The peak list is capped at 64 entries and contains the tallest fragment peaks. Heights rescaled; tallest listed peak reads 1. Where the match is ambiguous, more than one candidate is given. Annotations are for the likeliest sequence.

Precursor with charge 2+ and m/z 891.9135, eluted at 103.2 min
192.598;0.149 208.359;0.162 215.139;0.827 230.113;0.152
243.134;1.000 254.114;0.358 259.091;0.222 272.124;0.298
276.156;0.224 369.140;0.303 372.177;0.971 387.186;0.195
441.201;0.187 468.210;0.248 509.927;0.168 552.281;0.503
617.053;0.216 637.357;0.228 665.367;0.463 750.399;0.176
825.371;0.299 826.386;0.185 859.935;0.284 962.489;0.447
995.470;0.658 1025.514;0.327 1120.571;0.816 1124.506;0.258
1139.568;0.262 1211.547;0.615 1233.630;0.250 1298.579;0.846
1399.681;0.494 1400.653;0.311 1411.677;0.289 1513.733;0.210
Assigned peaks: y2 (276.16); y6 (825.37); y8 (995.47); y9 (1124.51); y10 (1211.55); y11 (1298.58); y12 (1411.68); b2 (243.13); b3 (372.18); y3-18 (387.19); y14-18^2 (826.39); a2 (215.14); int(EE) (259.09)
Ranked matches:
* IEELSSEGLEQYEEK	99%
PTMs: none; Chemical formula: C76H119N17O32; Calculated mass: 1781.8207 Da; Share of listed intensity explained: 48%; Protein match: Chromosome partition protein Smc (smc, O66878); Protein positions: 707-721; Species: Aquifex aeolicus; Stretches of unproven order: I1-E2, G8-L9, E10-E13, E14-K15

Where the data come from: In terms of species, the sample is from Aquifex aeolicus. Recorded for this sample: strain: VF5; material: cells; medium: SME mineral medium with thiosulfate under H2/CO2; time: late exponential phase; extract: total protein extract (5% SDS), S-Trap digestion. Enzyme: trypsin. Note that the data were acquired on Q Exactive with HCD fragmentation.